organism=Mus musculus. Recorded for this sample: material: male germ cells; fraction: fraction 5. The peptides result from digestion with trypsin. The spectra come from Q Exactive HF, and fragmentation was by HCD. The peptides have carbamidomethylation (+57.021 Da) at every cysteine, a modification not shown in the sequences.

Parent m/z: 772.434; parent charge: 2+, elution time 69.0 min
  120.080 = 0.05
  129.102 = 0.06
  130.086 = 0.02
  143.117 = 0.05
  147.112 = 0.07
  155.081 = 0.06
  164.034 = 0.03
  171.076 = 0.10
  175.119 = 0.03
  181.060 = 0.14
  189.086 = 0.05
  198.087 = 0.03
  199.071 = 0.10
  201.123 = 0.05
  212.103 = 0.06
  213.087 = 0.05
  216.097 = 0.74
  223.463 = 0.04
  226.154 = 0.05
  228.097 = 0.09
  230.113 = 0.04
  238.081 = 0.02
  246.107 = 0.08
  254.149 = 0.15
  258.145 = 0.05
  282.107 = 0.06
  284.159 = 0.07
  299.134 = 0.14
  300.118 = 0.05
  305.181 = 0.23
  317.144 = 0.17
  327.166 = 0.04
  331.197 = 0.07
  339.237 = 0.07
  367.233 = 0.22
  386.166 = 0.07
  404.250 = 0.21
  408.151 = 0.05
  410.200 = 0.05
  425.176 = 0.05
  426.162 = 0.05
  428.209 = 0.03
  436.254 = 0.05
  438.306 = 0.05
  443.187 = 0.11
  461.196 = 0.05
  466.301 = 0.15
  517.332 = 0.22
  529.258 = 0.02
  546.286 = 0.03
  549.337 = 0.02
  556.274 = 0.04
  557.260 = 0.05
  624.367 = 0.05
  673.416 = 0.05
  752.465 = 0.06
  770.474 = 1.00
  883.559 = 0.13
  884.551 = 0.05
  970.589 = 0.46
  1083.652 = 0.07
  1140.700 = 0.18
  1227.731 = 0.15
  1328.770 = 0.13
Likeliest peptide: SQTSGISLPGVLVGTK
ID confidence: confident
Lower-ranked matches: none
Elemental formula: C67H118N18O23 | Calculated mass: 1542.8617 Da | Cleavages seen: 12 of 15 | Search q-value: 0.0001 | Species: Mus musculus | Order taken from the database: S1-Q2, G10-V11, G14-T15
Peak assignments: y8 at 770.474, b2 at 216.097, y10 at 970.589, y3 at 305.181, internal LPGV at 367.233, y5 at 517.332, y4 at 404.250, y12 at 1140.700, b3 at 317.144, internal PGVLV at 466.301, y13 at 1227.731, internal PGV at 254.149, b3-H2O at 299.134, y9 at 883.559, y14 at 1328.770, b5-H2O at 443.187, b2-NH3 at 199.071, internal TS-H2O at 171.076, internal TSG-H2O at 228.097, internal TSG at 246.107, b4-H2O at 386.166, y1 at 147.112, internal QT-H2O at 212.103, y1-H2O at 129.102, internal PG at 155.081, y8-H2O at 752.465, internal SGI at 258.145, y7 at 673.416, b3-NH3 at 300.118, internal TS at 189.086, b6-NH3 at 557.260, b5 at 461.196, internal IS at 201.123, internal QT at 230.113, b6-H2O at 556.274, b2-H2O at 198.087, y1-NH3 at 130.086